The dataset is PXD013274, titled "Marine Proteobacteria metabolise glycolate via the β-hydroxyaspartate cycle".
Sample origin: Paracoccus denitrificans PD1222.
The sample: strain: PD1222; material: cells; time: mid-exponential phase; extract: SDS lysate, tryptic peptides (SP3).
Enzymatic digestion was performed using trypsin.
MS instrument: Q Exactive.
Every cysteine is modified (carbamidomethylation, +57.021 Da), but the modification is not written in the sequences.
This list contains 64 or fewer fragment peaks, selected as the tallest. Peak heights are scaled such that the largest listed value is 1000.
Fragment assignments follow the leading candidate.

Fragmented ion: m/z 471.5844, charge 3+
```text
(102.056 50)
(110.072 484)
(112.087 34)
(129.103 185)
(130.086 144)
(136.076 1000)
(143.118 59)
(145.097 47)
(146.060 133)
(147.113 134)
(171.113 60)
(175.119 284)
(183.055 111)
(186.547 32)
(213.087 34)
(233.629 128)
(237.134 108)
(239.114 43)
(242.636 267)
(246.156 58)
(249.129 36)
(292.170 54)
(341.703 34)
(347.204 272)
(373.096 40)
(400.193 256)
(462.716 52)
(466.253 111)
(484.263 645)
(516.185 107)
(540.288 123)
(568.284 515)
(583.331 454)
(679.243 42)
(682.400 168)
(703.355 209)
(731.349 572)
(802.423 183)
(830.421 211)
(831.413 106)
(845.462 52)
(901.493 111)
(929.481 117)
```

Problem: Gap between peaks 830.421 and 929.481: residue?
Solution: The separation is 99.060, consistent with valine (V) at residue mass 99.068.

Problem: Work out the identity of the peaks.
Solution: 175.119 = y1 +R; 246.156 = y2 +A; 347.204 = y3 +T; 484.263 = y4 +H; 242.636 = y4++; 583.331 = y5 +V; 292.170 = y5++; 682.400 = y6 +V; 341.703 = y6++; 845.462 = y7 +Y; 400.193 = b3 +RNE; 249.129 = b4++ +P; 568.284 = b5 +A; 731.349 = b6 +Y; 830.421 = b7 +V; 929.481 = b8 +V; 466.253 = y4-H2O; 233.629 = y4-H2O++; 540.288 = a5; 703.355 = a6; 802.423 = a7; 901.493 = a8; 237.134 = internal VH; 239.114 = internal HT; 102.056 = immonium E; 110.072 = immonium H; 112.087 = immonium R-NH3; 136.076 = immonium Y

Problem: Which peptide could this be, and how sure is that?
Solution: RNEPAYVVHTAR
Match confidence: 0.99

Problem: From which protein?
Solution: Hydrolase, TatD family (Pden_2146, A1B3Z4), residues 224 to 235.

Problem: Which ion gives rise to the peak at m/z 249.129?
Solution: Ion b4++ is the peak at m/z 249.129: the first 4 residues (RNEP), charge 2+.

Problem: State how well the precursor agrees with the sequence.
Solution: The error is -0.5 ppm relative to the theoretical m/z of 471.5846.